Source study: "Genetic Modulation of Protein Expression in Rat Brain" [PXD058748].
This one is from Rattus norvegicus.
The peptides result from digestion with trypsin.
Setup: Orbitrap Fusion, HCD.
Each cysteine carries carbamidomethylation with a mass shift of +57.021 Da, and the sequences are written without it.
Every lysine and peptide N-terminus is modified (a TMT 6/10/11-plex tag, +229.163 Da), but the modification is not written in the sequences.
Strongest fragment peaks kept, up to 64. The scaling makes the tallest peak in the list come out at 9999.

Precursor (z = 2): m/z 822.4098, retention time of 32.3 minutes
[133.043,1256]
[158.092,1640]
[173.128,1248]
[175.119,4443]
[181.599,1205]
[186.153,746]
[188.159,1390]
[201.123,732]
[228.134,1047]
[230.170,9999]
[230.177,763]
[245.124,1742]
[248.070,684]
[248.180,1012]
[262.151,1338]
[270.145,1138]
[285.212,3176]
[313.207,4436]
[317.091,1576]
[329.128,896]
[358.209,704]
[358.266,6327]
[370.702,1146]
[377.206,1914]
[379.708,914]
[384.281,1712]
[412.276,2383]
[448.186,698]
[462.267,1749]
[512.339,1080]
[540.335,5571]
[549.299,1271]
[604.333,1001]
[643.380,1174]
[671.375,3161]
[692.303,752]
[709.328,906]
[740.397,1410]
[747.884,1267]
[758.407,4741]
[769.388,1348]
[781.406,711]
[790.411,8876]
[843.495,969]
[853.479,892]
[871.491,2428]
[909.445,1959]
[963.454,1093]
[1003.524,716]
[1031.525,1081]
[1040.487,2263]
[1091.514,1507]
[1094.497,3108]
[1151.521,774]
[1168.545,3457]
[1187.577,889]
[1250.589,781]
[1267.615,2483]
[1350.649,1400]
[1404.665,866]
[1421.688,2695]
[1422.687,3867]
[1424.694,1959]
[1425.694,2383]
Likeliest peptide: M[+15.9949]VQMSICSSLSR
Probability: 0.99
Close rivals: none in contention
Formula: C63[13C]4H119N18[15N]O22S3; Monoisotopic mass: 1642.8044 Da; Precursor mass error: +0.4 ppm; Share of listed intensity explained: 54%; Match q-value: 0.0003; Organism: Rattus norvegicus; Precursor neutral mass: 1642.805 Da; Order taken from the database: S5-I6, S9-L10
Peak identities:
230.170 intact tag
790.411 prec-CH4SO++
540.335 b3-CH4SO
758.407 b5-CH4SO
175.119 y1
1168.545 y10
671.375 b4-CH4SO
1267.615 y11
871.491 b6-CH4SO
412.276 b2-CH4SO
1040.487 y9
909.445 y8
377.206 b1
462.267 y4
245.124 y2-NH3
158.092 y1-NH3
262.151 y2
549.299 y5
133.043 imm. C(cam)
1031.525 b7-CH4SO
604.333 b3
709.328 y6
1250.589 y11-NH3
1151.521 y10-NH3
692.303 y6-NH3
358.209 y3-NH3
448.186 internal SICS